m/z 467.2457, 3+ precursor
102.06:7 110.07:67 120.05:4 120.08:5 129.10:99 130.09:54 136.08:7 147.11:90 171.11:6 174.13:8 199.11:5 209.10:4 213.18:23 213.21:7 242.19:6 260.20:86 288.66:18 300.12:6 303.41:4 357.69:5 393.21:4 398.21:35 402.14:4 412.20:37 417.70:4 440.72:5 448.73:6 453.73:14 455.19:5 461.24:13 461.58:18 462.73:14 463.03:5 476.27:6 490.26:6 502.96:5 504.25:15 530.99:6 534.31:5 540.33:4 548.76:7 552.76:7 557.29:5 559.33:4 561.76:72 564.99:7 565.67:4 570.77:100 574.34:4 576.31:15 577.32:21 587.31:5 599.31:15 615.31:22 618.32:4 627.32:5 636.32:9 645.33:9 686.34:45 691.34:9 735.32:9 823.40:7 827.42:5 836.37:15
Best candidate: LSREEAHTTDLK
Chance of being right: 0.99
Precursor error: +3.5 ppm | Explained intensity: 72% | Taxon: Mus musculus | Observed mass: 1398.715 Da | Stretches of unproven order: L1-E5, T9-D10
Identified fragments: b10^2 at 570.77, y1-18 at 129.10, y1 at 147.11, y2 at 260.20, b10-18^2 at 561.76, imm(H) at 110.07, y1-17 at 130.09, b6 at 686.34, b7^2 at 412.20, b5 at 615.31, y5 at 577.32, b9-18^2 at 504.25, b8-18^2 at 453.73, b8^2 at 462.73, parent-18^3 at 461.24, b7 at 823.40, imm(E) at 102.06, y2-18 at 242.19, y4 at 476.27, y8-18^2 at 448.73, internal-HTTD at 455.19, a5 at 587.31, b11^2 at 627.32, y6^2 at 357.69, internal-AH at 209.10, y7^2 at 393.21

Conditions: The analysed material came from Mus musculus. Experimental condition: strain: C57BL/10J; extract: SDS lysate, MED FASP LysC and trypsin digest. Cleavage enzyme: trypsin. Fragmentation by HCD; spectra measured on Q Exactive HF.